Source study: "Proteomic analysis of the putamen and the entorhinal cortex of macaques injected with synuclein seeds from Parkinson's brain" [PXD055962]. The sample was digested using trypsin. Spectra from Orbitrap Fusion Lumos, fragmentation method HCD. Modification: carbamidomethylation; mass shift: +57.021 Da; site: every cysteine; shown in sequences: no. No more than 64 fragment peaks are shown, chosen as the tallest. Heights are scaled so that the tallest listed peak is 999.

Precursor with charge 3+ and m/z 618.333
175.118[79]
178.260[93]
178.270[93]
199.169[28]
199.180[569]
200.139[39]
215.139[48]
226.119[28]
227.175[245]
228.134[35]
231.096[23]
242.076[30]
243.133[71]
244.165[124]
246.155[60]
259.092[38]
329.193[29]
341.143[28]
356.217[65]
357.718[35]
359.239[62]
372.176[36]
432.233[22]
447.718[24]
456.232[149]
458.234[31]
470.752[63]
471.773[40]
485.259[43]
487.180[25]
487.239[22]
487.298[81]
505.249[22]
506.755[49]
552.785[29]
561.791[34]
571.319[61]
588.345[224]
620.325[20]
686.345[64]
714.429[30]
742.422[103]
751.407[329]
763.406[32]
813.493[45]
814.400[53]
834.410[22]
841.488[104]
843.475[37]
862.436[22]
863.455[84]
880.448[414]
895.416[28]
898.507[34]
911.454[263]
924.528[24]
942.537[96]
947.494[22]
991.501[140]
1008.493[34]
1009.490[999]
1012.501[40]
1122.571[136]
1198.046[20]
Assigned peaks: 175.118 (y1); 329.193 (y3); 458.234 (y4); 571.319 (y5); 686.345 (y6); 814.400 (y7); 911.454 (y8); 456.232 (y8++); 1012.501 (y9); 506.755 (y9++); 742.422 (b6); 841.488 (b7); 942.537 (b8); 471.773 (b8++); 447.718 (y8-NH3++); 924.528 (b8-H2O); 714.429 (a6); 813.493 (a7); 341.143 (internal-PQD)
Sequence: FLREPVVTPQDLEGPR
Certainty: 0.99
Also possible: none
PTMs: none
Formula: C83H133N23O25
Explained intensity: 22%
Backbone bonds with an ion: 9 of 15
Neutral mass: 1851.977 Da
Residues whose order the peaks leave open: F1-V6, G14-P15